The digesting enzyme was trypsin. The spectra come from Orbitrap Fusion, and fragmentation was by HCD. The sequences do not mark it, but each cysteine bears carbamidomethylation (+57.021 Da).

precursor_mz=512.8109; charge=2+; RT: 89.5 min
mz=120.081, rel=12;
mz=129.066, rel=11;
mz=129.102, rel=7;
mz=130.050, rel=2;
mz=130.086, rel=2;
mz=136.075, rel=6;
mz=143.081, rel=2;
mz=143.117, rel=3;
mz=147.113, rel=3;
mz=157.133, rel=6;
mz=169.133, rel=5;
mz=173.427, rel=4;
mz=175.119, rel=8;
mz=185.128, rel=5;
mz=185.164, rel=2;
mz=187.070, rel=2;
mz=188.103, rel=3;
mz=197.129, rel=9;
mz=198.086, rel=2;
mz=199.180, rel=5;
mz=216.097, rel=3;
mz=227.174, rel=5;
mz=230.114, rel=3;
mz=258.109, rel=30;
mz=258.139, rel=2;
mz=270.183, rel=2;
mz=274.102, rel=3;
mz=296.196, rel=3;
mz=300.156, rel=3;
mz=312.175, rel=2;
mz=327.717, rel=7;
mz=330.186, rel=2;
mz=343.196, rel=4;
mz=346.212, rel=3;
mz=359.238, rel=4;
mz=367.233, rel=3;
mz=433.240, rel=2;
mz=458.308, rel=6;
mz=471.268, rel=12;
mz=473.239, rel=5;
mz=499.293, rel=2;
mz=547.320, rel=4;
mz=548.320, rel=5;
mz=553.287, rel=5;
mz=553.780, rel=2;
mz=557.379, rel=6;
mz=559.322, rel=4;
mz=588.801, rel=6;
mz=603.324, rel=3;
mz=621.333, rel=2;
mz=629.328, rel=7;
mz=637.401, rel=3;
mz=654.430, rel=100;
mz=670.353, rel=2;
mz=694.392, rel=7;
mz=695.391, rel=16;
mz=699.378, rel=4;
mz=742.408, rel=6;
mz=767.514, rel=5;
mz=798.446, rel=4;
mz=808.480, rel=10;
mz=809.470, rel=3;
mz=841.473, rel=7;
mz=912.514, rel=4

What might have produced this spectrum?
AGEIPVVAIR
How sure: 0.99
Close rivals: none in contention

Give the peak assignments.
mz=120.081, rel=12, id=unknown;
mz=129.066, rel=11, id=b2;
mz=129.102, rel=7, id=unknown;
mz=130.050, rel=2, id=unknown;
mz=130.086, rel=2, id=unknown;
mz=136.075, rel=6, id=unknown;
mz=143.081, rel=2, id=unknown;
mz=143.117, rel=3, id=unknown;
mz=147.113, rel=3, id=unknown;
mz=157.133, rel=6, id=internal-AI-CO;
mz=169.133, rel=5, id=internal-PV-CO;
mz=173.427, rel=4, id=unknown;
mz=175.119, rel=8, id=y1;
mz=185.128, rel=5, id=internal-AI;
mz=185.164, rel=2, id=unknown;
mz=187.070, rel=2, id=internal-GE;
mz=188.103, rel=3, id=unknown;
mz=197.129, rel=9, id=internal-PV;
mz=198.086, rel=2, id=unknown;
mz=199.180, rel=5, id=unknown;
mz=216.097, rel=3, id=unknown;
mz=227.174, rel=5, id=unknown;
mz=230.114, rel=3, id=a3;
mz=258.109, rel=30, id=b3;
mz=258.139, rel=2, id=unknown;
mz=270.183, rel=2, id=internal-VVA;
mz=274.102, rel=3, id=unknown;
mz=296.196, rel=3, id=internal-PVV;
mz=300.156, rel=3, id=internal-GEI;
mz=312.175, rel=2, id=unknown;
mz=327.717, rel=7, id=y6 2+;
mz=330.186, rel=2, id=unknown;
mz=343.196, rel=4, id=unknown;
mz=346.212, rel=3, id=unknown;
mz=359.238, rel=4, id=y3;
mz=367.233, rel=3, id=internal-PVVA;
mz=433.240, rel=2, id=unknown;
mz=458.308, rel=6, id=y4;
mz=471.268, rel=12, id=unknown;
mz=473.239, rel=5, id=unknown;
mz=499.293, rel=2, id=unknown;
mz=547.320, rel=4, id=unknown;
mz=548.320, rel=5, id=unknown;
mz=553.287, rel=5, id=unknown;
mz=553.780, rel=2, id=unknown;
mz=557.379, rel=6, id=y5;
mz=559.322, rel=4, id=unknown;
mz=588.801, rel=6, id=unknown;
mz=603.324, rel=3, id=unknown;
mz=621.333, rel=2, id=unknown;
mz=629.328, rel=7, id=unknown;
mz=637.401, rel=3, id=y6-NH3;
mz=654.430, rel=100, id=y6;
mz=670.353, rel=2, id=unknown;
mz=694.392, rel=7, id=unknown;
mz=695.391, rel=16, id=unknown;
mz=699.378, rel=4, id=unknown;
mz=742.408, rel=6, id=unknown;
mz=767.514, rel=5, id=y7;
mz=798.446, rel=4, id=unknown;
mz=808.480, rel=10, id=unknown;
mz=809.470, rel=3, id=unknown;
mz=841.473, rel=7, id=unknown;
mz=912.514, rel=4, id=unknown

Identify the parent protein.
Protein disulfide-isomerase A3 (PDIA3, P30101), residues 320 to 329.

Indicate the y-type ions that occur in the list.
y1, y3, y4, y5, y6 and y7.